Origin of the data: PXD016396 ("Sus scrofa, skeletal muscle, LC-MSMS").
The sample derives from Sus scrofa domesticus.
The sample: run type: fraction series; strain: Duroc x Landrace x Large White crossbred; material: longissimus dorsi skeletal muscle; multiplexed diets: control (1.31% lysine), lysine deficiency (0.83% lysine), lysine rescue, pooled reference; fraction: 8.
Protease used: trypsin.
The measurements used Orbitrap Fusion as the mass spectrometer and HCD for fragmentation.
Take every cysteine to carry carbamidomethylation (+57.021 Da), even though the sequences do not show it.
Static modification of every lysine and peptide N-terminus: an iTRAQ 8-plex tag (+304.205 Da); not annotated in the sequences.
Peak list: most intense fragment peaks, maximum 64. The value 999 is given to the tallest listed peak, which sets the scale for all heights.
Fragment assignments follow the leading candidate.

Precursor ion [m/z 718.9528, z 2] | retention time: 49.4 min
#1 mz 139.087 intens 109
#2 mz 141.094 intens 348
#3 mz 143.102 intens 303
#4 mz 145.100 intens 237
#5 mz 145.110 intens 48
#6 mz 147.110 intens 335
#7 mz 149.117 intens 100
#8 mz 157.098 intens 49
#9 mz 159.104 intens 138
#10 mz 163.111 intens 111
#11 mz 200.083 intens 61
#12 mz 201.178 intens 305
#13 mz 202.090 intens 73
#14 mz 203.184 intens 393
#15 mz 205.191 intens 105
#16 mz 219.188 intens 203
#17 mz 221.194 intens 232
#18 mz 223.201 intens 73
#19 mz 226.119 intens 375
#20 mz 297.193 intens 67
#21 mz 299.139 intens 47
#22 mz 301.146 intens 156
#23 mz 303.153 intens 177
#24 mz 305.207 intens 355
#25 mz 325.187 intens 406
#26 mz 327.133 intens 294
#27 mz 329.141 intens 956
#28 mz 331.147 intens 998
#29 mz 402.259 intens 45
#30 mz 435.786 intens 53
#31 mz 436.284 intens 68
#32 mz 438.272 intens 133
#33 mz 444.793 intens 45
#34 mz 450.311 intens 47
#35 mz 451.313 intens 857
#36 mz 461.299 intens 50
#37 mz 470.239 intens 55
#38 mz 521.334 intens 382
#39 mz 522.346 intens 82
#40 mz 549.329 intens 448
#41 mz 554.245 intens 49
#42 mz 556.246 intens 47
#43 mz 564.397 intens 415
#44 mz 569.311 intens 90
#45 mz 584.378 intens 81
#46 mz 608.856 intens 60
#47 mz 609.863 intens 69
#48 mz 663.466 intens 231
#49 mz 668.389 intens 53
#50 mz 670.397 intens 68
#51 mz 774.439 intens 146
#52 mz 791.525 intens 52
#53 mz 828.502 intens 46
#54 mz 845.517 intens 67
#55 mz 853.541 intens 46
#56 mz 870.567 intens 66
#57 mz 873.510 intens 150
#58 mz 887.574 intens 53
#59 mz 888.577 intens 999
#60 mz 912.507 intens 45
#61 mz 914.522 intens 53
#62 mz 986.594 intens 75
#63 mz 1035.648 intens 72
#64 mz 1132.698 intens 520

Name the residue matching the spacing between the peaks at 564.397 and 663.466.
A gap of 99.069 fits valine (V), residue mass 99.068.

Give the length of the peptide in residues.
Length: 7 residues.

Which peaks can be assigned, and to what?
451.313: y1, 564.397: y2, 663.466: y3, 791.525: y4, 888.577: y5, 444.793: y5++, 1035.648: y6, 402.259: b1, 549.329: b2, 774.439: b4, 873.510: b5, 986.594: b6, 436.284: y5-NH3++, 521.334: a2, 845.517: a5, 325.187: int. PQV

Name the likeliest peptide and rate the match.
PFPQVIK (confidence 99%)

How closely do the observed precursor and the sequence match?
With a calculated m/z of 718.9579, the error comes to -7.1 ppm.